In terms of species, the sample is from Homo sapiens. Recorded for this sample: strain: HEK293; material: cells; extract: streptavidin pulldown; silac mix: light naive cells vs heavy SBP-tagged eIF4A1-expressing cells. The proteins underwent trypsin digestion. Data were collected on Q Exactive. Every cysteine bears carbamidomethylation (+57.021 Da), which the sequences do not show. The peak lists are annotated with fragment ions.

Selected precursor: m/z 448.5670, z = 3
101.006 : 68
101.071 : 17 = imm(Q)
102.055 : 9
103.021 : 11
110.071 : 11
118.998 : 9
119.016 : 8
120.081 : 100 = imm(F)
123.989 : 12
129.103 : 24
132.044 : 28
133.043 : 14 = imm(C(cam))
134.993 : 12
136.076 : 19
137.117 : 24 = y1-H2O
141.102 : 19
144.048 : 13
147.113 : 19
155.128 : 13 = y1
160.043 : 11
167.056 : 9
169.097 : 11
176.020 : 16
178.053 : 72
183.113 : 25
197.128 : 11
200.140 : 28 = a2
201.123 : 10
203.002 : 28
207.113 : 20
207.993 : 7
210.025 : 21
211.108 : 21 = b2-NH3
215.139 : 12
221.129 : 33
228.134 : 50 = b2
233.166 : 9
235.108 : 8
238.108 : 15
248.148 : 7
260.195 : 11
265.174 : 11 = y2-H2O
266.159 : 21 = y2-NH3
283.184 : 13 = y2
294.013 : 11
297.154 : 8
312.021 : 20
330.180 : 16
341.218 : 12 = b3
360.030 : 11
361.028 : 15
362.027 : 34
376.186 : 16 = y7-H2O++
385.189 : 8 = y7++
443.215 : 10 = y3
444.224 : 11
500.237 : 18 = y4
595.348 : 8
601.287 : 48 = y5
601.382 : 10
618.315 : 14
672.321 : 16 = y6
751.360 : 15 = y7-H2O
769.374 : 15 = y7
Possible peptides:
1. LNISFPATGCQK(+8) (99%)
Elemental formula: C52[13C]6H94N14[15N]2O18S
Matched intensity: 38%
Cleavages seen: 9 of 11
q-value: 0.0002
From protein: Small ribosomal subunit protein eS6 (RPS6, P62753)
Neutral mass: 1342.679 Da